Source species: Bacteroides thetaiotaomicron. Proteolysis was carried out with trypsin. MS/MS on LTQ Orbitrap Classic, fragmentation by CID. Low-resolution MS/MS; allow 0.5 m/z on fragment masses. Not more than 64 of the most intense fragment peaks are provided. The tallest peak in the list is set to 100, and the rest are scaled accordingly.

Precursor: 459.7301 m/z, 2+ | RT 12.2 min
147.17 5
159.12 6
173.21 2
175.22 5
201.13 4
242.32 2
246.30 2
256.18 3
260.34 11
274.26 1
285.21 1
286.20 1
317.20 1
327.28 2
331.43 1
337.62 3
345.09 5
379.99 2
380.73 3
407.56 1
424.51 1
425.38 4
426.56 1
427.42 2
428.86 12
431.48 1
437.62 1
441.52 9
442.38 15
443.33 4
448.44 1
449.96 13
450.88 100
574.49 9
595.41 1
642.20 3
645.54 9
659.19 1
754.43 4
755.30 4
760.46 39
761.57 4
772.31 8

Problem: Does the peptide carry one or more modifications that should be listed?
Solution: No modifications to list.

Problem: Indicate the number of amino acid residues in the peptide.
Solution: 9 residues in total.

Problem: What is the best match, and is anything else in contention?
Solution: GTDANEALK (very strong)

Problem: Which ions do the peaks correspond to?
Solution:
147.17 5 y(1)
159.12 6 b(2)
173.21 2 ?
175.22 5 ?
201.13 4 ?
242.32 2 ?
246.30 2 ?
256.18 3 b(3)-H2O
260.34 11 y(2)
274.26 1 ?
285.21 1 ?
286.20 1 ?
317.20 1 ?
327.28 2 ?
331.43 1 ?
337.62 3 ?
345.09 5 b(4)
379.99 2 ?
380.73 3 y(7)(2+)
407.56 1 ?
424.51 1 ?
425.38 4 ?
426.56 1 ?
427.42 2 ?
428.86 12 ?
431.48 1 ?
437.62 1 ?
441.52 9 ?
442.38 15 y(4)-H2O or b(5)-NH3
443.33 4 ?
448.44 1 ?
449.96 13 ?
450.88 100 precursor-H2O(2+)
574.49 9 y(5)
595.41 1 ?
642.20 3 b(7)-NH3
645.54 9 y(6)
659.19 1 ?
754.43 4 b(8)-H2O
755.30 4 b(8)-NH3
760.46 39 y(7)
761.57 4 y(7) M+1
772.31 8 b(8)

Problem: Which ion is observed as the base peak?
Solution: You are looking at precursor-H2O(2+) at m/z 450.88, which corresponds to the whole peptide after loss of water.

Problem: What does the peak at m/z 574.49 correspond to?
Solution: m/z 574.49, ion y(5), the last 5 residues (NEALK), charge 1+.

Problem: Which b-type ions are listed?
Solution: b2, b4 and b8.

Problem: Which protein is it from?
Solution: Nitrogen-fixing protein NifU (BatF92_14440, A0A0P0FRP9), residues 201 to 209 (shared; other genes: 1).